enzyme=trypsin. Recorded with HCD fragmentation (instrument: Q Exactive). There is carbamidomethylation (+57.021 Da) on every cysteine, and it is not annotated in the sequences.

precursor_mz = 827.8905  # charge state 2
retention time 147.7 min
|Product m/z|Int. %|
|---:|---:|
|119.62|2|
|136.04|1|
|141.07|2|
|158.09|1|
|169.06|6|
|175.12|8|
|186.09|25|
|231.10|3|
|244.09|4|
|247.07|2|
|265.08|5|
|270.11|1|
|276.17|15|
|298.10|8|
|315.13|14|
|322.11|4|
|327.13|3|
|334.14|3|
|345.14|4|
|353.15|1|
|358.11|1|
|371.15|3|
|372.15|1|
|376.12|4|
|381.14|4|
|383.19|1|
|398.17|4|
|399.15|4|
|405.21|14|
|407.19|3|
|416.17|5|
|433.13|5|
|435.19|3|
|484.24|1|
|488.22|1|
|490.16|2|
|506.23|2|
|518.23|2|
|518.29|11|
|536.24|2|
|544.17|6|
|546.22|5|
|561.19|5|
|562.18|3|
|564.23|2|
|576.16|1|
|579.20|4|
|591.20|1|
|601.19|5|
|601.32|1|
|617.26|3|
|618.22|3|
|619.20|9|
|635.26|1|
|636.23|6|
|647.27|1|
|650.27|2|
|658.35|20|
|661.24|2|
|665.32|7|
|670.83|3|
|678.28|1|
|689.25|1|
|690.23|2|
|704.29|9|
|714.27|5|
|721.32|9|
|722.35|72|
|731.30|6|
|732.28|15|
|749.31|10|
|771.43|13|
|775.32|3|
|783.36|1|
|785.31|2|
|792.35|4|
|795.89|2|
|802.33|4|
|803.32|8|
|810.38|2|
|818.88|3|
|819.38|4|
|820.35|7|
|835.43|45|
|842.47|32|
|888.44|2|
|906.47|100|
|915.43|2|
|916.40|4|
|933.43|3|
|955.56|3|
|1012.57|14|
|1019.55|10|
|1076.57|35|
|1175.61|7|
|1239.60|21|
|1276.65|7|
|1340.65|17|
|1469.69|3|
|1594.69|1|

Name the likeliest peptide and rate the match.
- ANETM(diox)GIALGM(ox)IETR [probable]

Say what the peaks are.
mz,ion
158.09,a2
169.06,b2-NH3
175.12,y1
186.09,b2
231.10,internal ET
244.09,internal NE
247.07,internal TM(diox)-H2O
265.08,internal TM(diox)
276.17,y2
298.10,b3-NH3
315.13,b3
322.11,internal TM(diox)G
327.13,internal NET-H2O
334.14,internal M(diox)GI
345.14,internal NET
398.17,b4-H2O
399.15,b4-NH3
405.21,y3
416.17,b4
435.19,internal TM(diox)GI
518.29,y4
561.19,b5-H2O
562.18,b5-NH3
579.20,b5
618.22,b6-H2O
619.20,b6-NH3
636.23,b6
658.35,y6-CH4SO
665.32,y5
670.83,y12^2
721.32,a7
722.35,y6
731.30,b7-H2O
732.28,b7-NH3
749.31,b7
771.43,y7-CH4SO
783.36,y14-H2O^2
792.35,a8
795.89,prec-CH4SO^2
802.33,b8-H2O
803.32,b8-NH3
818.88,prec-H2O^2
819.38,prec-NH3^2
820.35,b8
835.43,y7
842.47,y8-CH4SO
906.47,y8
915.43,b9-H2O
916.40,b9-NH3
933.43,b9
955.56,y9-CH4SO
1012.57,y10-CH4SO
1019.55,y9
1076.57,y10
1175.61,y11-CH4SO
1239.60,y11
1276.65,y12-CH4SO
1340.65,y12
1469.69,y13

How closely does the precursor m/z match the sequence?
Theoretical m/z = 827.8924, thus error = -2.3 ppm.